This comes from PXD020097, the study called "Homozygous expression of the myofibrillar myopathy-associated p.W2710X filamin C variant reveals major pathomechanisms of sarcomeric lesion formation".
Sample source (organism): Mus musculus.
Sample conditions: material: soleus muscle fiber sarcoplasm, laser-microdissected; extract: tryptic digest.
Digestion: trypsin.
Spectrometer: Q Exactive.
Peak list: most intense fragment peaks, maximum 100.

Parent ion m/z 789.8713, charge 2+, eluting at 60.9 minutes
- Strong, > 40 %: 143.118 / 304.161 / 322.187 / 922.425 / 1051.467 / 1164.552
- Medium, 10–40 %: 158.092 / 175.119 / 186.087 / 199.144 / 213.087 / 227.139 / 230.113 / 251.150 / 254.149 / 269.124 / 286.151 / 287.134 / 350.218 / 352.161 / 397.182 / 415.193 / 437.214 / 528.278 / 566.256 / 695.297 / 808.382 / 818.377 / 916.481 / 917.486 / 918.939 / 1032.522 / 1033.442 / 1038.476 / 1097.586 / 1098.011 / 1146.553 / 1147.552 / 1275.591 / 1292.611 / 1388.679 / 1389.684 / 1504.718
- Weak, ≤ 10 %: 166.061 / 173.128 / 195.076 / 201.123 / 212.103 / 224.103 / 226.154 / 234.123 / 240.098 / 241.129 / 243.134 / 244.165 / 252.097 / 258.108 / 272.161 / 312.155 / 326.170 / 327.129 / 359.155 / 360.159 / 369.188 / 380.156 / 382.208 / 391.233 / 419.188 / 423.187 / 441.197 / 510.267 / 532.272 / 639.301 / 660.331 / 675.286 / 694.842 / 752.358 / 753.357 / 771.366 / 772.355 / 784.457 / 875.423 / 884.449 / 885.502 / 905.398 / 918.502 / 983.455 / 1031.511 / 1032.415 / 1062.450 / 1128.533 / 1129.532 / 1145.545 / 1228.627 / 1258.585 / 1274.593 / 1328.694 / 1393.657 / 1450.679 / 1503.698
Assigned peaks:
m/z 175.119: y1
m/z 322.187: y2
m/z 437.214: y3
m/z 566.256: y4
m/z 695.297: y5
m/z 808.382: y6
m/z 922.425: y7
m/z 1051.467: y8
m/z 1164.552: y9
m/z 1292.611: y10
m/z 1393.657: y11
m/z 1450.679: y12
m/z 186.087: b2
m/z 287.134: b3
m/z 415.193: b4
m/z 528.278: b5
m/z 771.366: b7
m/z 884.449: b8
m/z 905.398: y7-17
m/z 1274.593: y10-18
m/z 1275.591: y10-17
m/z 269.124: b3-18
m/z 397.182: b4-18
m/z 510.267: b5-18
m/z 753.357: b7-18
m/z 158.092: a2
m/z 212.103: int(TQ-18)
m/z 230.113: int(TQ)
m/z 243.134: int(IE)
Leading candidate: (cam)-AGTQIENIEEDFR (confidence 85%)
Mods: carbamidomethylation on the N-terminus
Formula: C66H103N19O26
Mass error: -2.6 ppm
Intensity explained: 45%
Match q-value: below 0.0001
Neutral mass: 1577.728 Da